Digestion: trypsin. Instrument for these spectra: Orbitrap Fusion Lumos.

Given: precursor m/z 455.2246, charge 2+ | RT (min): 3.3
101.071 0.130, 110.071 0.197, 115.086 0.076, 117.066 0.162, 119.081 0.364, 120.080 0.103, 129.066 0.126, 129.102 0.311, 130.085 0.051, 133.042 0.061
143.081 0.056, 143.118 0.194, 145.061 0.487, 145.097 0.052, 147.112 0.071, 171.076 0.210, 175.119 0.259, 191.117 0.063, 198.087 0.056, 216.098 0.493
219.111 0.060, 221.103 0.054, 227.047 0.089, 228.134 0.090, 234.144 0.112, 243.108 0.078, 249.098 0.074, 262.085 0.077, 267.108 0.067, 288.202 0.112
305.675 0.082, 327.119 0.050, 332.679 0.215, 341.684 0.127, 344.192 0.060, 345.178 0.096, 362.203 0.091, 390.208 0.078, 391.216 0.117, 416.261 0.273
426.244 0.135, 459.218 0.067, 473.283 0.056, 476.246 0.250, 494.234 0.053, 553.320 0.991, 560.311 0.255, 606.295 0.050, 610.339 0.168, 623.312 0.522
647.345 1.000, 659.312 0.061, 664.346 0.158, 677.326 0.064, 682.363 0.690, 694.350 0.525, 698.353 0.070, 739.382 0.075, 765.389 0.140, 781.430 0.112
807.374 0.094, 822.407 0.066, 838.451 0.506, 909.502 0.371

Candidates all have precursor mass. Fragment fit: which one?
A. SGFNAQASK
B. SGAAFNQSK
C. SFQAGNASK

Answer: B

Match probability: 0.99
Ion assignments: 101.07 = immonium Q, 117.07 = a2, 120.08 = immonium F, 129.10 = y1-H2O, 130.09 = y1-NH3, 145.06 = b2, 147.11 = y1, 198.09 = b3-H2O, 216.10 = b3, 234.14 = y2, 344.19 = y3-H2O, 345.18 = y3-NH3, 362.20 = y3, 459.22 = y4-NH3, 476.25 = y4, 623.31 = y5, 677.33 = y6-NH3, 694.35 = y6, 765.39 = y7, 822.41 = y8
Another precursor seems to contribute: AGVEHQLR/2 at m/z 455.25, with 129.07 = b2, 175.12 = y1, 228.13 = b3, 288.20 = y2, 416.26 = y3, 494.23 = b5, 553.32 = y4, 682.36 = y5, 781.43 = y6, 838.45 = y7